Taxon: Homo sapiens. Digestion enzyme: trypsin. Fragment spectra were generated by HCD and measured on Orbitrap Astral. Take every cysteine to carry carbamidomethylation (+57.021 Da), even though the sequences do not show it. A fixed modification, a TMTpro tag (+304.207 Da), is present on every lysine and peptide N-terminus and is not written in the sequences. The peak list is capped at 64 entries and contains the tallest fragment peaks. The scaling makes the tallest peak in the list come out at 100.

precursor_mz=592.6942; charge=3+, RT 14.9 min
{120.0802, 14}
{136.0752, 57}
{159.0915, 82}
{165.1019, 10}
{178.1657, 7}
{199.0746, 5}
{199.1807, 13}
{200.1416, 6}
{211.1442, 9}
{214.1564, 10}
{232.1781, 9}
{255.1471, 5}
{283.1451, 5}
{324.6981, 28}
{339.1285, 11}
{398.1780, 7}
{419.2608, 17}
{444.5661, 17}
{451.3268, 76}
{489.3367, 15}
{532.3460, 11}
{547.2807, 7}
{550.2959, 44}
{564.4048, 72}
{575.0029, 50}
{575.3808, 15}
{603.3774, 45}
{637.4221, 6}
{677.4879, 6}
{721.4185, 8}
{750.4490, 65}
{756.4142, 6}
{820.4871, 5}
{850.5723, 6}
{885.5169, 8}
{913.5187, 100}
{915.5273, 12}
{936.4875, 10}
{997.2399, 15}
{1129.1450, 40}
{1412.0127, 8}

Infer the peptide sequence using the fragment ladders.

Neutral mass 1775.061 Da (precursor m/z 592.6942, 3+).

y ladder, read from the C-terminal end, beginning with water plus a proton (19.018):
y1 451.3268: +432.3090 = K(+304.21)
y2 564.4048: +113.0780 = L/I
y3 677.4879: +113.0831 = L/I
From the final y ion to the whole peptide (MH+): 1098.58 = an open gap

b ladder, starting at 1.007 for a proton, read from the N-terminus:
b1 419.2608: +418.2535 = N with the terminal +304.21
b2 532.3460: +113.0852 = L/I
b3 603.3774: +71.0314 = A
b4 750.4490: +147.0716 = F
b5 913.5187: +163.0697 = Y

The complement of y 677.4879 lies 186.07 from b 913.5187: W

Assigned peptide NLAFYWILK, theoretical mass 1775.063 Da. The steps do not tell L from I, so the letters chosen there are not shown by the ladders.

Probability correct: 0.99
Annotation: b5 = 913.5187, imm W = 159.0915, y1 = 451.3268, y2 = 564.4048, b4 = 750.4490, imm Y = 136.0752, b3 = 603.3774, b1 = 419.2608, a3 = 575.3808, imm F = 120.0802, b2 = 532.3460, a5 = 885.5169, y3 = 677.4879